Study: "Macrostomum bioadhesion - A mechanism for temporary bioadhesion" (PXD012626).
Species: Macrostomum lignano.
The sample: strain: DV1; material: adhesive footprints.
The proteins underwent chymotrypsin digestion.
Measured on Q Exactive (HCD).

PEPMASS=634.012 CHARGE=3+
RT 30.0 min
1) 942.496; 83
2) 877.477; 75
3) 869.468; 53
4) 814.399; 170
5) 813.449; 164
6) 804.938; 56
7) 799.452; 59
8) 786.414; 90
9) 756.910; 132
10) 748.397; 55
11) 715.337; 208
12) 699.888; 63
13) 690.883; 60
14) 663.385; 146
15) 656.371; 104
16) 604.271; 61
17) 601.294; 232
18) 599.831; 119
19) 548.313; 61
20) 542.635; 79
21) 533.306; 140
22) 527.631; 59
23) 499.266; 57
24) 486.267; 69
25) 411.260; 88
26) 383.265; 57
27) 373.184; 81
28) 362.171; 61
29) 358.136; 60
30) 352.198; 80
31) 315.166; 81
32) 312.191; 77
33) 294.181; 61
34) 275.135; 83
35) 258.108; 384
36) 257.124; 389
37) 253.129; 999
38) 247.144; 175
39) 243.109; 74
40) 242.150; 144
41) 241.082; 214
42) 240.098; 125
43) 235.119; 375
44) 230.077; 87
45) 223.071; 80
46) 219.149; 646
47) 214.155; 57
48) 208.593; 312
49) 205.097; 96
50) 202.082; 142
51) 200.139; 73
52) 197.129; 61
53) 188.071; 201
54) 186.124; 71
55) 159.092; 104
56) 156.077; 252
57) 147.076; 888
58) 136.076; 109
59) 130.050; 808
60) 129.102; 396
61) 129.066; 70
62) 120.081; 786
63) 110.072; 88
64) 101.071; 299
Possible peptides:
* RSEIDNVKKQISNLQQ, 99%
Calculated monoisotopic mass: 1899.0174 Da
Intensity explained: 41%
Bonds covered: 12 of 15
Protein match: Keratin, type II cytoskeletal 1 (KRT1, P04264)
Taxon: Homo sapiens
Measured neutral mass: 1899.014 Da
Termini: one end was not made by the enzyme
Ions assigned: immonium Q (101.071) | y1-H2O (129.066) | y1-NH3 (130.050) | y1 (147.076) | y2-H2O (257.124) | y2-NH3 (258.108) | y2 (275.135) | ISN internal (315.166) | b3 (373.184) | b4 (486.267) | b10^2+ (599.831) | b5 (601.294) | b11^2+ (656.371) | b12-H2O^2+ (690.883) | b12^2+ (699.888) | b6 (715.337) | b13-NH3^2+ (748.397) | b13^2+ (756.910) | a7 (786.414) | b14-NH3^2+ (804.938) | b14^2+ (813.449) | b7 (814.399) | b15^2+ (877.477) | b8 (942.496)